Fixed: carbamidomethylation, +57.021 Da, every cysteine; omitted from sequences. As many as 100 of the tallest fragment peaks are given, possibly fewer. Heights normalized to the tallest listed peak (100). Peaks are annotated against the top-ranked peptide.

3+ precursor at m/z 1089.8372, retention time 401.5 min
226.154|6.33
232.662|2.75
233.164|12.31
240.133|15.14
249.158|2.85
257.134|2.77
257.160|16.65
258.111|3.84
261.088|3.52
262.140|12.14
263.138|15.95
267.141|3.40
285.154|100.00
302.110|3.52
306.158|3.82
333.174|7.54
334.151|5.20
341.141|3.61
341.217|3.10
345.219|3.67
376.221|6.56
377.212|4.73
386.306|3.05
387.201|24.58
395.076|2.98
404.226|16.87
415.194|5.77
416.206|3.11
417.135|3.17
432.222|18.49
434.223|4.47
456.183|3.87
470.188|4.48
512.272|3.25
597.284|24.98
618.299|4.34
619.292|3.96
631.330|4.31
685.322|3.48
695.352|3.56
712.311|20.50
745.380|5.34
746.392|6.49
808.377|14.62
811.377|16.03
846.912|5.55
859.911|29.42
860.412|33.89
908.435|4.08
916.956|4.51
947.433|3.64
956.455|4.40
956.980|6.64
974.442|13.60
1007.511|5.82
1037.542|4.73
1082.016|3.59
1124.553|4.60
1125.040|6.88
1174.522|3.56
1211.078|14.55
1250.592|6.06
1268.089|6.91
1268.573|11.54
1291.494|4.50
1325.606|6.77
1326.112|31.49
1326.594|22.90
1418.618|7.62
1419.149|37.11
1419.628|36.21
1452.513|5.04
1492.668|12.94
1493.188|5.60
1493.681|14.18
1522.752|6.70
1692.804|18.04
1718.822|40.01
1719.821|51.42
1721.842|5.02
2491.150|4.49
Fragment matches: 262.140 [y2 +DK], 333.174 [y3 +A], 434.223 [y4 +T], 597.284 [y5 +Y], 712.311 [y6 +D], 811.377 [y7 +V], 974.442 [y8 +Y], 1250.592 [y10 +YL], 1493.681 [y12 +DQ], 1718.822 [y14 +PK], 859.911 [y14++], 1124.553 [y19++], 1268.089 [y22++ +DGD], 1325.606 [y23++ +D], 1418.618 [y24++ +W], 285.154 [b3 +GNL], 432.222 [b4 +F], 618.299 [b5 +W], 416.206 [y4-H2O], 267.141 [b3-H2O], 415.194 [b4-NH3], 257.160 [a3], 404.226 [a4], 226.154 [internal PK], 263.138 [internal YV], 302.110 [internal WD], 306.158 [internal FW-CO], 334.151 [internal FW], 376.221 [internal LYV], 745.380 [internal PKDQYL], 860.412 [y14++ M+1], 1719.821 [y14 M+1]
Peptide candidates: {"GNLFWDDGDSIDTIPKDQYLYVDYTADK": "confident"}
Formula: C148H211N33O51 | Monoisotopic mass: 3266.4932 Da | Precursor error: -1.0 ppm | Explained intensity: 56% | Bonds covered: 15 of 27 | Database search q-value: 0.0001 | Neutral mass: 3266.490 Da | Residues the ladder does not order: G1-L3, D7-D9, S10-I14, P15-K16, D17-Q18, Y19-L20, D27-K28

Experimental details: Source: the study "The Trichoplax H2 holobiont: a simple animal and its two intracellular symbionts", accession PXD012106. The sample analysed here came from Trichoplax sp. H2. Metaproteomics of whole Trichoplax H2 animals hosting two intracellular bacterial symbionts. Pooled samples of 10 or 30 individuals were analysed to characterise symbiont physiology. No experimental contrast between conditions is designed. Conditions of this sample: material: whole animals. The protein sample was treated with trypsin for digestion. Note that the data were acquired on Q Exactive with HCD fragmentation.